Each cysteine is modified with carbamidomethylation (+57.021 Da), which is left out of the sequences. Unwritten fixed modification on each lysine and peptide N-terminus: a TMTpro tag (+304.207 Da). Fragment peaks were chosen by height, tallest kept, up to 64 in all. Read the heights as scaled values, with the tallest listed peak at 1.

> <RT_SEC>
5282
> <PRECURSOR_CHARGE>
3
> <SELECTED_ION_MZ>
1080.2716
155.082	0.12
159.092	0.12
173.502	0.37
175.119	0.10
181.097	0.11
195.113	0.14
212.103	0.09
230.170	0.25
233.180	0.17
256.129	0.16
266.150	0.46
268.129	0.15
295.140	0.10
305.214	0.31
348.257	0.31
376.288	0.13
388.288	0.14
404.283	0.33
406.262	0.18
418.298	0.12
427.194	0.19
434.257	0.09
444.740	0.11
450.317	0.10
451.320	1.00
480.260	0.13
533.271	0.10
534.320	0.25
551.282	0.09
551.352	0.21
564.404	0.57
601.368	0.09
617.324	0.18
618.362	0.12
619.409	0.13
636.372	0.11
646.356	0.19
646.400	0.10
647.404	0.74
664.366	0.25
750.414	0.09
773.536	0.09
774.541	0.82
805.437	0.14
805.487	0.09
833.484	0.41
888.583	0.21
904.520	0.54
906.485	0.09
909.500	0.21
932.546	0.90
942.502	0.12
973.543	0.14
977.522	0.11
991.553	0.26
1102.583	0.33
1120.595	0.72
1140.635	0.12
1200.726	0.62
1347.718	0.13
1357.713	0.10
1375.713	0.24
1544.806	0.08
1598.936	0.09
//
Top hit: TQLWASEPGTPPAPTSLPSQNPILK (99%)
Theoretical neutral mass: 3237.7895 Da; Precursor error: +1.1 ppm; Explained intensity: 66%; Bond coverage: 14 of 24; From protein: Arsenite-resistance protein 2 (Srrt, A0A8I6AM26); Position in protein: 534-558; Species: Rattus norvegicus; Order not fixed by the main ion series: P8-T10, P11-A13, P14-L17, P18-Q20, P22-I23
Explained peaks: 155.082 -> internal PG | 159.092 -> imm W | 195.113 -> internal PP | 212.103 -> internal NP | 256.129 -> internal PGT | 266.150 -> internal PPA | 305.214 -> tag ion | 406.262 -> b1 | 427.194 -> internal PSQN | 451.320 -> y1 | 534.320 -> b2 | 551.282 -> internal PPAPTS | 564.404 -> y2 | 619.409 -> a3 | 647.404 -> b3 | 774.541 -> y4 | 805.487 -> a4 | 833.484 -> b4 | 888.583 -> y5 | 904.520 -> b5 | 932.546 -> y15^2 | 973.543 -> b6-H2O | 991.553 -> b6 | 1102.583 -> b7-H2O | 1120.595 -> b7 | 1200.726 -> y8 | 1347.718 -> a10 | 1357.713 -> b10-H2O | 1375.713 -> b10 | 1598.936 -> y12

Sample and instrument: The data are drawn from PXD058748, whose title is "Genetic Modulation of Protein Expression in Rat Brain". Sampled organism(s): Rattus norvegicus. Experimental condition: material: whole brain. Peptides were generated by digestion with trypsin. Instrument: Orbitrap Fusion (fragmentation by HCD).